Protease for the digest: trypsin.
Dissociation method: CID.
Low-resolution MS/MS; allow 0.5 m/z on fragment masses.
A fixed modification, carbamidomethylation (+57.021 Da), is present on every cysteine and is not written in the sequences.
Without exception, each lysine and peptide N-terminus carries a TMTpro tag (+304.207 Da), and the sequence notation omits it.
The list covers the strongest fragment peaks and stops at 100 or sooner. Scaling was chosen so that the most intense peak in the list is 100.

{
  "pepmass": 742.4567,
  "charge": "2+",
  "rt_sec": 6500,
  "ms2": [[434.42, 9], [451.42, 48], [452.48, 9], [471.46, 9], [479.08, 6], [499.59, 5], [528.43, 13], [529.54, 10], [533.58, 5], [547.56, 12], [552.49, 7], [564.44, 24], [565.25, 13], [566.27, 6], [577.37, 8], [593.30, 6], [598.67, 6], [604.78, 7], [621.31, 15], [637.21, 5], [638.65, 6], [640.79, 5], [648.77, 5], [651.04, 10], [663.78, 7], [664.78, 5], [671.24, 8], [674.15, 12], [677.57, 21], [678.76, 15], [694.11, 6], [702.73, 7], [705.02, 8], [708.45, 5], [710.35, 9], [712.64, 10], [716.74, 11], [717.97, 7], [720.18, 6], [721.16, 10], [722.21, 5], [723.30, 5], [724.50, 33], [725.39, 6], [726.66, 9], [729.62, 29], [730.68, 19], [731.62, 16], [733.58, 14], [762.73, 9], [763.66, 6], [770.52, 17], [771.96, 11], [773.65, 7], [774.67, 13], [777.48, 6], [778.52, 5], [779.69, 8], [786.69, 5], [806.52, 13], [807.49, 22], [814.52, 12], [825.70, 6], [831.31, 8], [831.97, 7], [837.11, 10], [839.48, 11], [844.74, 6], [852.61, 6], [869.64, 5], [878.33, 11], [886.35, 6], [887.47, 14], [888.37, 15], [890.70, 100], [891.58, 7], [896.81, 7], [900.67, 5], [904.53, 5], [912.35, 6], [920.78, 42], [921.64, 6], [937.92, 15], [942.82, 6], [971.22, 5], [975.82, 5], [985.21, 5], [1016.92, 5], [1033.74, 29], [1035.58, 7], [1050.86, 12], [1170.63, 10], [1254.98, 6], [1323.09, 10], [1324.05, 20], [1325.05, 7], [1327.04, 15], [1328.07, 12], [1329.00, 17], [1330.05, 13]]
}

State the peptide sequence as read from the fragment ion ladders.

The precursor ion at m/z 742.4567 carries charge 2+, so its neutral mass is 1482.899 Da.

y-ion series, C-terminus onward, starting at 19.018 (water plus a proton):
y1 451.42: +432.40 = K(+304.21)
y2 564.44: +113.02 = L/I
y3 677.57: +113.13 = L/I
y4 806.52: +128.95 = E
y6 1050.86: +244.34 = a gap that fits D + E, or F + P, or L/I + M, or M(+15.99) + P (order open)
Subtracting the last y ion from MH+: 433.05 = E with the terminal +304.21

The b-ion series, read from the N-terminus, with a start of 1.007 (one proton):
b1 434.42: +433.41 = E with the terminal +304.21
b? 807.49: +373.07 = a gap, not read here
b? 920.78: +113.29 = L/I
b? 1033.74: +112.96 = L/I
From the last b ion to the whole peptide (MH+, less water): 432.16 = K(+304.21)

From these steps alone: E[244.34]ELLK. Leu and Ile weigh the same, so both are written L.

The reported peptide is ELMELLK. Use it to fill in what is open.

Gap 244.34 -> LM (244.125)
Calculated mass 1482.898 Da; observed 1482.899 Da.

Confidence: 99%
Explained peaks:
  434.42 b1
  451.42 y1
  452.48 y1 isotope
  547.56 b2 or y2-NH3
  564.44 y2
  677.57 y3
  733.58 parent-H2O²⁺
  806.52 y4
  807.49 b4
  920.78 b5
  921.64 b5 isotope
  1033.74 b6
  1050.86 y6